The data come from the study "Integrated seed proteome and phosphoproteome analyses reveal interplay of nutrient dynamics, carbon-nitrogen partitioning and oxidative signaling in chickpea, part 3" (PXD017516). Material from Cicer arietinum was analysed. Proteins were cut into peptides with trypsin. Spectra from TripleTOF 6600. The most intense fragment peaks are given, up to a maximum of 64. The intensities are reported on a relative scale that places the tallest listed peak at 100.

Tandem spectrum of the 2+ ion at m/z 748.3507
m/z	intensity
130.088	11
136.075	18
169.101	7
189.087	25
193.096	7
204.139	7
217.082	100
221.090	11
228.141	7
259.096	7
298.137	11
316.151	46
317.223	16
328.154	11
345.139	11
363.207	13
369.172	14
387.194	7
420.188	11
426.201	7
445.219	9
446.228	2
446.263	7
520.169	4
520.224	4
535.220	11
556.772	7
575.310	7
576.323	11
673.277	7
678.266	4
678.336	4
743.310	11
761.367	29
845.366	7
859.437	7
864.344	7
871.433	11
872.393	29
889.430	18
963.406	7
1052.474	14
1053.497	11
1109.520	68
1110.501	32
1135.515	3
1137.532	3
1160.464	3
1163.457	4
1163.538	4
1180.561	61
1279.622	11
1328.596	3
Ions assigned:
317.223 y3 +LGK
446.263 y4 +E
575.310 y5 +E
761.367 y7 +GE
889.430 y8 +Q
445.219 y8 2+
1052.474 y9 +Y
1109.520 y10 +G
1180.561 y11 +A
1279.622 y12 +V
217.082 b2 +SE
316.151 b3 +V
387.194 b4 +A
130.088 y1-NH3
872.393 y8-NH3
1163.538 y11-NH3
298.137 b3-H2O
369.172 b4-H2O
426.201 b5-H2O
189.087 a2
259.096 internal-EE
420.188 internal-AGYQ
136.075 immonium Y
Proposed peptide: SEVAGYQGEEELGK, 99%
Error: +2.0 ppm
Share of listed intensity explained: 69%
Source protein: Malate dehydrogenase (LOC101499744, A0A1S2YU94)
Position in protein: 83-96
Precursor neutral mass: 1494.687 Da